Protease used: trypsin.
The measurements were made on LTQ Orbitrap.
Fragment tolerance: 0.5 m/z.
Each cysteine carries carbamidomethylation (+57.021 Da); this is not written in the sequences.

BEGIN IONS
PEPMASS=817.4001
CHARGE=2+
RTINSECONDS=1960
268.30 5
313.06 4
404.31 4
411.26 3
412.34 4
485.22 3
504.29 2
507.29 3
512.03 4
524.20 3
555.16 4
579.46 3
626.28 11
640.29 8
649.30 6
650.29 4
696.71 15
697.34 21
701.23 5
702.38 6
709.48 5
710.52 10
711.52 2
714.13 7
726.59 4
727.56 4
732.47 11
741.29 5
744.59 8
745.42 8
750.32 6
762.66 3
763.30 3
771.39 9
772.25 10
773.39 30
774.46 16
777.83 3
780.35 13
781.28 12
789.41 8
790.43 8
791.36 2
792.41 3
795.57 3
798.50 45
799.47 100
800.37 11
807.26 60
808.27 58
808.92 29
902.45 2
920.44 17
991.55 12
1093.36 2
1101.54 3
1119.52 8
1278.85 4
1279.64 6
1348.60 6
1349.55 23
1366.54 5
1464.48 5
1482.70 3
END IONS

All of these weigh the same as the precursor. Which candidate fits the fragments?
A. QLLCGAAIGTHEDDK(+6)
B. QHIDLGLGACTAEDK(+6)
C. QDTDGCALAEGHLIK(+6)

Final answer: A, QLLCGAAIGTHEDDK(+6). Counting the matched b and y ions gives 16 for A, 5 for B and 3 for C.

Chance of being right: 0.99
Peak annotations:
268.30 → y2
404.31 → y7²⁺
512.03 → y4
555.16 → b5-NH3
626.28 → b6-NH3
640.29 → y12²⁺
649.30 → y5
696.71 → y13²⁺
697.34 → b7-NH3
732.47 → b14-H2O²⁺ or y6-H2O
750.32 → y6
789.41 → y7-H2O
799.47 → a8
807.26 → y7
902.45 → y8-H2O
920.44 → y8
991.55 → y9
1101.54 → y11-H2O
1119.52 → y11
1279.64 → y12
1348.60 → b13-H2O
1349.55 → b13-NH3
1366.54 → b13